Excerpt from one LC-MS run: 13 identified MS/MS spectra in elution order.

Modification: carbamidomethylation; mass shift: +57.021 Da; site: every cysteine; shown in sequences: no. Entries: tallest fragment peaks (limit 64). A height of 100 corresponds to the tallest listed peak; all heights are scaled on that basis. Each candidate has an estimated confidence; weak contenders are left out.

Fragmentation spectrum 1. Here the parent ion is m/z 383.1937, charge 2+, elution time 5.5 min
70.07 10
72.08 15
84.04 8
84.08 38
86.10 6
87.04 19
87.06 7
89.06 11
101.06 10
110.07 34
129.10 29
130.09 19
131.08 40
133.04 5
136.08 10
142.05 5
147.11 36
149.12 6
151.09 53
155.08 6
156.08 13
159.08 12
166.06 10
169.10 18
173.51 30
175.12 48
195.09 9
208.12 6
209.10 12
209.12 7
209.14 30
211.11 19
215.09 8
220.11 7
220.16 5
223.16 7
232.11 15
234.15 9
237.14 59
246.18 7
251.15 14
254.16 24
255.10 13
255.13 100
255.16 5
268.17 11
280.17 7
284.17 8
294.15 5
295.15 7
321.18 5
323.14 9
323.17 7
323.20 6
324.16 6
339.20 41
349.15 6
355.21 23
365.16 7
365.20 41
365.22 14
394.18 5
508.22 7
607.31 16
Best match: SAGTQSSK - strong
Chemical formula: C29H52N10O14
Matched intensity: 20%
Fragment ions: 147.11: y1 +K, 234.15: y2 +S, 321.18: y3 +S, 607.31: y6 +GTQ, 159.08: b2 +SA, 129.10: y1-H2O, 130.09: y1-NH3, 295.15: y6-H2O++, 131.08: a2, 84.04: immonium Q-NH3, 84.08: immonium K-NH3

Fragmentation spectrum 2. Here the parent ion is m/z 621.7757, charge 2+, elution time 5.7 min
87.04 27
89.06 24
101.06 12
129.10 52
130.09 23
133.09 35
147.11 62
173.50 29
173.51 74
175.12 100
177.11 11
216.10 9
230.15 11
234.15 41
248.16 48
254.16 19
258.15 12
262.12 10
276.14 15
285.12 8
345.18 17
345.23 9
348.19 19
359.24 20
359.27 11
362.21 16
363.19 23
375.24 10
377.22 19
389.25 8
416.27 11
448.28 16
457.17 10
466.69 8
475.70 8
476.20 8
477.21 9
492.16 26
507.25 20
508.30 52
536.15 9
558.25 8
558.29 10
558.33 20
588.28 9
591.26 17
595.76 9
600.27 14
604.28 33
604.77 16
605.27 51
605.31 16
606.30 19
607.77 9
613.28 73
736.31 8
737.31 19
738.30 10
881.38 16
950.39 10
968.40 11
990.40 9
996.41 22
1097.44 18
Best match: RPHDDDGSSEK - strong
Chemical formula: C48H75N17O22
Matched intensity: 20%
Fragment ions: 147.11: y1 +K, 363.19: y3 +SE, 507.25: y5 +GS, 737.31: y7 +DD, 254.16: b2 +RP, 736.31: b6, 129.10: y1-H2O, 130.09: y1-NH3, 258.15: y2-H2O, 345.18: y3-H2O, 475.70: b9-NH3++, 476.20: b9-NH3++ iso1

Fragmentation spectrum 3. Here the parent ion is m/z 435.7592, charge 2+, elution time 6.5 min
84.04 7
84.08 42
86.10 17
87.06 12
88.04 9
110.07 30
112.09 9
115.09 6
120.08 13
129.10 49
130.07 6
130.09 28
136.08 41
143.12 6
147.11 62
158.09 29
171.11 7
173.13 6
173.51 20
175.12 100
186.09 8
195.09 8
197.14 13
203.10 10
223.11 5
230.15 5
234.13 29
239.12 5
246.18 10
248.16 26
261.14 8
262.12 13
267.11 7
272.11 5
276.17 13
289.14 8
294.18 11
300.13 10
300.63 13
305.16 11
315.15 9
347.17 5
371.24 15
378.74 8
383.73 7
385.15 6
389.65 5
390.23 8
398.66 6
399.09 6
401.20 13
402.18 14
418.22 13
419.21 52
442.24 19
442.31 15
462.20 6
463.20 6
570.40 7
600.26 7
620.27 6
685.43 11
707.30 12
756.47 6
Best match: NADKPVVK - very strong
Chemical formula: C38H67N11O12
Matched intensity: 30%
Fragment ions: 147.11: y1 +K, 246.18: y2 +V, 442.31: y4 +PV, 570.40: y5 +K, 685.43: y6 +D, 756.47: y7 +A, 378.74: y7++, 186.09: b2 +NA, 129.10: y1-H2O, 130.09: y1-NH3, 87.06: a1, 158.09: a2, 84.08: immonium K-NH3, 88.04: immonium D

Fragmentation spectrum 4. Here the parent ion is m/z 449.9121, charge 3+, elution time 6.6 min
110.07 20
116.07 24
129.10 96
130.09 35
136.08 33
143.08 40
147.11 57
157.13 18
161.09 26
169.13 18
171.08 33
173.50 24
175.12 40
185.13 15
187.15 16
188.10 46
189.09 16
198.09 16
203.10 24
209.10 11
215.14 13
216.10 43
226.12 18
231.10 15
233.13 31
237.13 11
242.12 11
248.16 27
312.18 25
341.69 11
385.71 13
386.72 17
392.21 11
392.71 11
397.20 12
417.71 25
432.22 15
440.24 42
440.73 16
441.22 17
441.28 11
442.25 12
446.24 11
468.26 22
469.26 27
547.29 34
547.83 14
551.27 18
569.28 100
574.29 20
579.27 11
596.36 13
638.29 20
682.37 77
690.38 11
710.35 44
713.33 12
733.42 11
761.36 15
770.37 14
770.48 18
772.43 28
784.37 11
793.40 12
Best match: KTEAANKVEETK - strong
Chemical formula: C56H98N16O22
Matched intensity: 17%
Fragment ions: 147.11: y1 +K, 248.16: y2 +T, 733.42: y6, 129.10: y1-H2O, 130.09: y1-NH3, 116.07: y2-NH3++, 551.27: y10-NH3++

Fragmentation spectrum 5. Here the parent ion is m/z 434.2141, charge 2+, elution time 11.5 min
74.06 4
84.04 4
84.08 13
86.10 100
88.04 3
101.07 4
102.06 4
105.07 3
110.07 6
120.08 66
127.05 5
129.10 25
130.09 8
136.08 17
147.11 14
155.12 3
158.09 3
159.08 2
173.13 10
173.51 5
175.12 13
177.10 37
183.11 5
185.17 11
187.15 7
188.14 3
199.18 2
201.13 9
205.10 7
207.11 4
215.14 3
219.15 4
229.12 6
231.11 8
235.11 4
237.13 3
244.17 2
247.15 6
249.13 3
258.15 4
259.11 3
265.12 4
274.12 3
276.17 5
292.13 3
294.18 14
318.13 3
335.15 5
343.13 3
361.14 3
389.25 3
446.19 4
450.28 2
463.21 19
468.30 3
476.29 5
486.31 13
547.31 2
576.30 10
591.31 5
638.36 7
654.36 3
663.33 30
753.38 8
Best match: GFSIQCR - strong
Chemical formula: C36H58N12O11S
Matched intensity: 57%
Fragment ions: 175.12: y1 +R, 335.15: y2 +C, 463.21: y3 +Q, 576.30: y4 +I, 663.33: y5 +S, 205.10: b2 +GF, 292.13: b3 +S, 158.09: y1-NH3, 318.13: y2-NH3, 446.19: y3-NH3, 274.12: b3-H2O, 177.10: a2, 173.13: internal SI-CO, 183.11: internal SI-H2O, 201.13: internal SI, 207.11: internal FS-CO, 235.11: internal FS, 84.04: immonium Q-NH3, 86.10: immonium L/I, 101.07: immonium Q, 120.08: immonium F

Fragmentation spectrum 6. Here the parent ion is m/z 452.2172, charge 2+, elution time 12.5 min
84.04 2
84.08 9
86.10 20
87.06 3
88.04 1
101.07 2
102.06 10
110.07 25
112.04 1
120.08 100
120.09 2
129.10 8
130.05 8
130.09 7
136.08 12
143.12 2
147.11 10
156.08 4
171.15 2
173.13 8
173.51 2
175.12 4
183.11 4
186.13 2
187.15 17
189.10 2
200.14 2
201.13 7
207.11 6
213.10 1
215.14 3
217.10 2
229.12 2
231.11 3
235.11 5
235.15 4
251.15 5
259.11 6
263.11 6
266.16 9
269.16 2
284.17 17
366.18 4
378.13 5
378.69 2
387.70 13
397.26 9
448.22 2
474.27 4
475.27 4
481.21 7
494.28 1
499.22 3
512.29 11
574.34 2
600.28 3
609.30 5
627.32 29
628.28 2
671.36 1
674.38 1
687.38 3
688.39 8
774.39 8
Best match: (ac)-SFDDLHK - very strong
Chemical formula: C40H58N10O14
Matched intensity: 74%
Fragment ions: 147.11: y1 +K, 284.17: y2 +H, 397.26: y3 +L, 512.29: y4 +D, 627.32: y5 +D, 774.39: y6 +F, 387.70: y6++, 130.05: b1 +(ac)-S, 129.10: y1-H2O, 130.09: y1-NH3, 266.16: y2-H2O, 494.28: y4-H2O, 609.30: y5-H2O, 378.69: y6-H2O++, 259.11: b2-H2O, 102.06: a1, 201.13: internal DL-CO, 229.12: internal DL, 235.11: internal FD-CO, 251.15: internal LH, 263.11: internal FD, 366.18: internal DLH, 378.13: internal FDD, 481.21: internal DDLH, 84.08: immonium K-NH3, 86.10: immonium L/I, 88.04: immonium D, 110.07: immonium H, 120.08: immonium F

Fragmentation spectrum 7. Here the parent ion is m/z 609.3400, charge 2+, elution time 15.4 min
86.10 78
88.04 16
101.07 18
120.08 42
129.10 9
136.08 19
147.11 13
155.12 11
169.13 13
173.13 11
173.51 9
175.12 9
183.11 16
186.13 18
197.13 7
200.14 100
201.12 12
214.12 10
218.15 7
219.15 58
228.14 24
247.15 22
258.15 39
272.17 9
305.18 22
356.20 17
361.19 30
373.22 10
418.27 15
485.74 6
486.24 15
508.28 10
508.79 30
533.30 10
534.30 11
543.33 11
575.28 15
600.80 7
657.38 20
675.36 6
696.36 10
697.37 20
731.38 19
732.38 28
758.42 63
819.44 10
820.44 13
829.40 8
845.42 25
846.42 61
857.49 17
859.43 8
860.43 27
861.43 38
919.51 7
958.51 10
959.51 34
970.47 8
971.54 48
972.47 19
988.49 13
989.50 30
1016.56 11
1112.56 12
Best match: FVNVTNGITPR - very strong
Chemical formula: C54H88N16O16
Matched intensity: 35%
Fragment ions: 175.12: y1 +R, 272.17: y2 +P, 373.22: y3 +T, 543.33: y5 +GI, 657.38: y6 +N, 758.42: y7 +T, 857.49: y8 +V, 971.54: y9 +N, 247.15: b2 +FV, 361.19: b3 +N, 675.36: b6 +VTN, 732.38: b7 +G, 356.20: y3-NH3, 219.15: a2, 86.10: immonium L/I, 120.08: immonium F

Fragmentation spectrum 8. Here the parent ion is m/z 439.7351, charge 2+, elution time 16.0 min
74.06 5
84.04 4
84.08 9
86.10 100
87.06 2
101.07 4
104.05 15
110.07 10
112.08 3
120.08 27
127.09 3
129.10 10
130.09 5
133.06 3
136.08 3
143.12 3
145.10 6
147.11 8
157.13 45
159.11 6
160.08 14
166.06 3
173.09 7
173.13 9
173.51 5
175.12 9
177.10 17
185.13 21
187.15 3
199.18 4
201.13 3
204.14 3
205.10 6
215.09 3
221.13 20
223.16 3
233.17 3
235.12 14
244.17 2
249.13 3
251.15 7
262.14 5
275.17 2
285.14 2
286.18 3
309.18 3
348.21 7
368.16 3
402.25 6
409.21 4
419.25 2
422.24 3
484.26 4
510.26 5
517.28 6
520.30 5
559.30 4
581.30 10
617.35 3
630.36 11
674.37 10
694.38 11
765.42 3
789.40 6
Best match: GFGPTMLR - very strong
Chemical formula: C39H63N11O10S
Matched intensity: 37%
Fragment ions: 175.12: y1 +R, 419.25: y3 +ML, 520.30: y4 +T, 617.35: y5 +P, 309.18: y5++, 674.37: y6 +G, 205.10: b2 +GF, 177.10: a2, 74.06: immonium T, 86.10: immonium L/I, 104.05: immonium M, 120.08: immonium F

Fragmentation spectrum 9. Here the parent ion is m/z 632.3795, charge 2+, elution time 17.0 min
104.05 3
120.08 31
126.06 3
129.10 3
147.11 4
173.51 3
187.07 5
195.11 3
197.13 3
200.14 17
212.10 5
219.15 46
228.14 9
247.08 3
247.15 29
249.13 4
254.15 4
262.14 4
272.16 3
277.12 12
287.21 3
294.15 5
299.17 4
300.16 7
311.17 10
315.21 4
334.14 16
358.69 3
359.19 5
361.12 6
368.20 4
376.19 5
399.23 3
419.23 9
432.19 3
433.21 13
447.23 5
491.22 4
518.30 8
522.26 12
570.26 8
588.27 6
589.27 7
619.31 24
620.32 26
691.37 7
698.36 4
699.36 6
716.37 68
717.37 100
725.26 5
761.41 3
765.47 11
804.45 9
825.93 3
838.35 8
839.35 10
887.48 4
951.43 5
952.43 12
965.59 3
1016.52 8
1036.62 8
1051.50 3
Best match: NIASIPAHLISK - strong
Chemical formula: C57H98N16O16
Matched intensity: 9%
Fragment ions: 147.11: y1 +K, 765.47: y7, 965.59: y9 +SI, 1036.62: y10 +A, 228.14: b2 +NI, 299.17: b3 +A, 129.10: y1-H2O, 368.20: b4-H2O, 200.14: a2

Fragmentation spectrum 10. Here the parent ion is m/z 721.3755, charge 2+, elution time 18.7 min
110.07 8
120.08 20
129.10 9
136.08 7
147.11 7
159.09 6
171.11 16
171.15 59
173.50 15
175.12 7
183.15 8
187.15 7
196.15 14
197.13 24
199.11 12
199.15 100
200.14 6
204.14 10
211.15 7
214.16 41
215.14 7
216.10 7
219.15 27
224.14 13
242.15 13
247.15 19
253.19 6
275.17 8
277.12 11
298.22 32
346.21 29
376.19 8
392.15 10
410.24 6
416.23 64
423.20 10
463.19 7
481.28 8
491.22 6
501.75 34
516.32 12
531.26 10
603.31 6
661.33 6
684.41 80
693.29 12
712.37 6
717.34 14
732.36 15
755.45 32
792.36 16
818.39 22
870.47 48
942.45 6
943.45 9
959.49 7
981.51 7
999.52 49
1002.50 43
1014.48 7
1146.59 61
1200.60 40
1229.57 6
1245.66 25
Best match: QLPTPLVDDMNAK - strong
Chemical formula: C62H104N16O21S
Matched intensity: 19%
Fragment ions: 147.11: y1 +K, 693.29: y6, 792.36: y7 +V, 1002.50: y9 +PL, 501.75: y9++, 1200.60: y11 +PT, 242.15: b2 +QL, 129.10: y1-H2O, 200.14: y2-H2O, 224.14: b2-H2O, 214.16: a2, 712.37: parent-H2O++

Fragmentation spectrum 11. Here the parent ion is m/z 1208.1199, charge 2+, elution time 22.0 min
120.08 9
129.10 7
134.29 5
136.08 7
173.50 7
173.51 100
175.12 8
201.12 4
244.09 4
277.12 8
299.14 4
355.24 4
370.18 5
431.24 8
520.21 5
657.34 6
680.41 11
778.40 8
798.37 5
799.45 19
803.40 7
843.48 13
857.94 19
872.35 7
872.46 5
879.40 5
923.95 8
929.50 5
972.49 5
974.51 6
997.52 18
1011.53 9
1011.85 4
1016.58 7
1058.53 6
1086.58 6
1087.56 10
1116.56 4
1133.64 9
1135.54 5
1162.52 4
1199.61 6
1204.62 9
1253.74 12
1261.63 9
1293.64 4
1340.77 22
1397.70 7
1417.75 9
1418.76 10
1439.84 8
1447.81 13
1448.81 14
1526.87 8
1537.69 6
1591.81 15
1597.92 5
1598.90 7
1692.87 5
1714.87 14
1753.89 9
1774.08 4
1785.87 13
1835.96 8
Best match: FEENPSNASVSPVTIYPTPIPR - strong
Chemical formula: C109H167N27O35
Matched intensity: 26%
Fragment ions: 175.12: y1 +R, 680.41: y6, 843.48: y7 +Y, 1253.74: y11, 1340.77: y12 +S, 1439.84: y13 +V, 1526.87: y14 +S, 1597.92: y15 +A, 799.45: y15++, 277.12: b2 +FE, 520.21: b4 +EN, 1162.52: b11, 872.35: b8-NH3, 1199.61: parent-NH3++, 299.14: internal NPS, 370.18: internal PSNA, 120.08: immonium F, 136.08: immonium Y

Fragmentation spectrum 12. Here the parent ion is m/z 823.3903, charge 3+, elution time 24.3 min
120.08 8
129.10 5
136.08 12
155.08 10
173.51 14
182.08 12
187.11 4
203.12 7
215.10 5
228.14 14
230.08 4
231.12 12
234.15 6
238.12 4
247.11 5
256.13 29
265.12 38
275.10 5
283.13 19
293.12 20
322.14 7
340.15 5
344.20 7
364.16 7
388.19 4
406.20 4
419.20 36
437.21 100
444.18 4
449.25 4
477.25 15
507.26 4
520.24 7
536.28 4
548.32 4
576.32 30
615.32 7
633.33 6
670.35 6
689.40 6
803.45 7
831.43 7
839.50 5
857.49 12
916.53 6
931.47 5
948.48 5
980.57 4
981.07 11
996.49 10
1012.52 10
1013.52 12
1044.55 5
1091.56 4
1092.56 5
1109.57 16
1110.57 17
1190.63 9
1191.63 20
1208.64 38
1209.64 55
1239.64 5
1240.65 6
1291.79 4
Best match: VDNDESFGVNAEFLNFHEAVSK - strong
Chemical formula: C109H158N28O38
Matched intensity: 10%
Fragment ions: 234.15: y2 +SK, 670.35: y6, 931.47: y8 +NF, 1044.55: y9 +L, 1191.63: y10 +F, 831.43: y15++, 948.48: y17++ +SF, 215.10: b2 +VD, 444.18: b4 +ND, 129.10: y1-H2O, 187.11: a2, 120.08: immonium F

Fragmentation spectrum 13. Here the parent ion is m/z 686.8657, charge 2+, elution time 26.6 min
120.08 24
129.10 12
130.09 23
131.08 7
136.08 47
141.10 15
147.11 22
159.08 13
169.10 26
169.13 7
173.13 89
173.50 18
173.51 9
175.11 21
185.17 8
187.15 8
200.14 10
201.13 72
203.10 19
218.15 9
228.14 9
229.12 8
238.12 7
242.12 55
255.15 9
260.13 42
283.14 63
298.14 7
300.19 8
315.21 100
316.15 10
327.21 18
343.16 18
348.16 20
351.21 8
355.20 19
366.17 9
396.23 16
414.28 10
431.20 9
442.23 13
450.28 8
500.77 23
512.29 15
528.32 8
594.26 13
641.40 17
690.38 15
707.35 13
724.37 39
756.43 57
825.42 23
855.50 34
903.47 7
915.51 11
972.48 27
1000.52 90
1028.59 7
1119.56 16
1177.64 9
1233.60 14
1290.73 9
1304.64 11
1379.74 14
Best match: SATIPFGEYIFK - strong
Chemical formula: C67H97N13O18
Matched intensity: 30%
Fragment ions: 147.11: y1 +K, 903.47: y7, 1000.52: y8 +P, 500.77: y8++, 159.08: b2 +SA, 260.13: b3 +T, 129.10: y1-H2O, 130.09: y1-NH3, 242.12: b3-H2O, 355.20: b4-H2O, 131.08: a2, 431.20: internal PFGE, 594.26: internal PFGEY, 707.35: internal PFGEYI, 120.08: immonium F, 136.08: immonium Y

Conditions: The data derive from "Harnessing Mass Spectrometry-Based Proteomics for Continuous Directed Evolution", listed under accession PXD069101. The sample analysed here came from Saccharomyces cerevisiae. The sample: method: nano C18 LC, Orbitrap Fusion DDA, label-free. Protease used: trypsin. The data were collected using HCD fragmentation.